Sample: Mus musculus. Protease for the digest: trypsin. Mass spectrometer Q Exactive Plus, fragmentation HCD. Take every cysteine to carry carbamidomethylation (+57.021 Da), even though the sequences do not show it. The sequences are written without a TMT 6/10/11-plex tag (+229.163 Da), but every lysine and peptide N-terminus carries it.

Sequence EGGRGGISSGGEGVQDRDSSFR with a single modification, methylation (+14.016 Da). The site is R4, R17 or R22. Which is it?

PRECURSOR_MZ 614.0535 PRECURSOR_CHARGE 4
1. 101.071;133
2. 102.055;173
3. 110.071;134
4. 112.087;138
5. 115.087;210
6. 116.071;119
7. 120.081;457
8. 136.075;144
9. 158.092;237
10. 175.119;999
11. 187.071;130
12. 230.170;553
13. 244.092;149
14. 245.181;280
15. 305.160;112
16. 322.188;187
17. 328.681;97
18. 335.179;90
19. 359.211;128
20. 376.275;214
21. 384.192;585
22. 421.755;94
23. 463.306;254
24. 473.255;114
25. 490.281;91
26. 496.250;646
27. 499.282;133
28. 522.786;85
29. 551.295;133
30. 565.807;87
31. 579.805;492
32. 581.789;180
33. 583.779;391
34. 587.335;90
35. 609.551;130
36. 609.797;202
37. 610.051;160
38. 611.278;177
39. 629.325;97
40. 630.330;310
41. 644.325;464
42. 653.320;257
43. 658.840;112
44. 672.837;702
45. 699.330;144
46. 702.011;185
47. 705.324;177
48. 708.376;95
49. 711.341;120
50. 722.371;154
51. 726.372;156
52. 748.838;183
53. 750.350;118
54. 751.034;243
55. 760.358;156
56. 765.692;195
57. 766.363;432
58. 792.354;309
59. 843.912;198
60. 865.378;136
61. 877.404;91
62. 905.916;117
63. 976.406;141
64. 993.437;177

The signal assigned to y6++ at 384.192, b11++ at 579.805 and b13++ at 672.837 is compatible with R4 and not with R17. Putting the modification on R4 matches y1 at 175.119, y4 at 496.250 and b13++ at 672.837; putting it on R22 does not. Answer: R4 (EGGR(me)GGISSGGEGVQDRDSSFR).

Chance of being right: 90%
Marked peaks: 175.119 y1, 322.188 y2, 496.250 y4, 611.278 y5, 384.192 y6++, 583.779 y10++, 705.324 y13++, 748.838 y14++, 792.354 y15++, 877.404 y17++, 905.916 y18++, 359.211 b1, 473.255 b3, 522.786 b9++, 551.295 b10++, 579.805 b11++, 644.325 b12++, 672.837 b13++, 722.371 b14++, 843.912 b16++, 653.320 b18+++, 711.341 b20+++, 760.358 b21+++, 158.092 y1-NH3, 305.160 y2-NH3, 750.350 y6-NH3, 865.378 y7-NH3, 993.437 y8-NH3, 609.551 precursor-H2O++++, 609.797 precursor-NH3++++, 187.071 int(GE), 244.092 int(QD), 101.071 immonium Q, 102.055 immonium E, 112.087 immonium R-NH3, 120.081 immonium F, 230.170 tag ion, 610.051 precursor-NH3++++ isotope